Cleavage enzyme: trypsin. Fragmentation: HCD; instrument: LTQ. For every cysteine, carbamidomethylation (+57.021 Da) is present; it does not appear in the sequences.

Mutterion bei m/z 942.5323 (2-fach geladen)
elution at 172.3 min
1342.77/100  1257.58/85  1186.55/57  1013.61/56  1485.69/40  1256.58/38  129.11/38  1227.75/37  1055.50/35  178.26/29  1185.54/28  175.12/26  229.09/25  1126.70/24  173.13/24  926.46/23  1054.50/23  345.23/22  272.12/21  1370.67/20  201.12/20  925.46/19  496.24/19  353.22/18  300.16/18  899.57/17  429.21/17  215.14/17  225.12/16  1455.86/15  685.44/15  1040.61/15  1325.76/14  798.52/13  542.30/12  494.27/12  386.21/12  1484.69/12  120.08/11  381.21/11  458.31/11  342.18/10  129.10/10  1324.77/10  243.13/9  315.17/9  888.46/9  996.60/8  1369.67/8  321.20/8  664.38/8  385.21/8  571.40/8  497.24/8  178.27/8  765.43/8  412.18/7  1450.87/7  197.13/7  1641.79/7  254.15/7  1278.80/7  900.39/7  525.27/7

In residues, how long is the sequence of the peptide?
17 amino acid residues.

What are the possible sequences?
TVNNIDTLNTLNLLGLR
Assignment confidence: 99%

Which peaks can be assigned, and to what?
1342.77 [y12], 1013.61 [y9], 1227.75 [y11], 175.12 [y1], 1126.70 [y10], 173.13 [a2], 345.23 [y3], 201.12 [b2], 899.57 [y8], 429.21 [b4], 1455.86 [y13], 685.44 [y6], 1325.76 [y12-NH3], 798.52 [y7], 542.30 [b5], 458.31 [y4], 342.18 [int(NNI)], 1324.77 [y12-H2O], 315.17 [b3], 571.40 [y5], 412.18 [b4-NH3], 525.27 [b5-NH3]
Probably mixed in: ELGVDIAMECTGIFTAR, 2+, precursor 941.96. Ions: 243.13 [b2], 300.16 [b3], 494.27 [y4], 664.38 [y6], 765.43 [y7], 925.46 [y8], 1054.50 [y9], 1185.54 [y10], 1256.58 [y11], 1369.67 [y12], 1484.69 [y13]